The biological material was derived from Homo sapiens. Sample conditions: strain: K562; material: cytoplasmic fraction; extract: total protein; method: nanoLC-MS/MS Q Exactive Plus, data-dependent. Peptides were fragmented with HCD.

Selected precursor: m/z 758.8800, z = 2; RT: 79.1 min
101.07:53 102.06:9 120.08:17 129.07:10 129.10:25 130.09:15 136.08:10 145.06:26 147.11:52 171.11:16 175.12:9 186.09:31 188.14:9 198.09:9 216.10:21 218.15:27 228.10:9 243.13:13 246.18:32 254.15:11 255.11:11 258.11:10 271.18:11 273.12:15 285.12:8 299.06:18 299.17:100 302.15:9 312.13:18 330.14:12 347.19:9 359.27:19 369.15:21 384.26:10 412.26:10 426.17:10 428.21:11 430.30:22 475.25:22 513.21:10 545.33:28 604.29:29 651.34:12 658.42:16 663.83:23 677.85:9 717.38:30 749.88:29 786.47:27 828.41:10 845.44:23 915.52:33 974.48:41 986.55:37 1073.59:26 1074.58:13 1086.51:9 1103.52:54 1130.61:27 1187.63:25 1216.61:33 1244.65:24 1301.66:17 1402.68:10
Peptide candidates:
#1 SGAGGGGSAEQLDALVK - confident
Formula: C62H105N19O25; Monoisotopic mass: 1515.7529 Da; Error: -4.9 ppm; Intensity explained: 57%; Protein's organism: Homo sapiens
Labelled peaks: 101.07 -> imm. Q | 147.11 -> y1 | 986.55 -> y9 | 915.52 -> y8 | 246.18 -> y2 | 186.09 -> internal GAG | 749.88 -> p-H2O^2+ | 545.33 -> y5 | 786.47 -> y7 | 1130.61 -> y11 | 1073.59 -> y10 | 145.06 -> b2 | 129.10 -> y1-H2O | 1187.63 -> y12 | 1244.65 -> y13 | 430.30 -> y4 | 369.15 -> b6-H2O | 216.10 -> b3 | 359.27 -> y3 | 312.13 -> b5-H2O | 1301.66 -> y14 | 658.42 -> y6 | 130.09 -> y1-NH3 | 273.12 -> b4 | 330.14 -> b5 | 651.34 -> y14^2+ | 428.21 -> internal QLDA | 255.11 -> b4-H2O | 258.11 -> internal EQ | 129.07 -> internal GA | 513.21 -> b8-H2O | 426.17 -> b7-H2O | 102.06 -> imm. E | 302.15 -> a5 | 198.09 -> b3-H2O | 677.85 -> y15-H2O^2+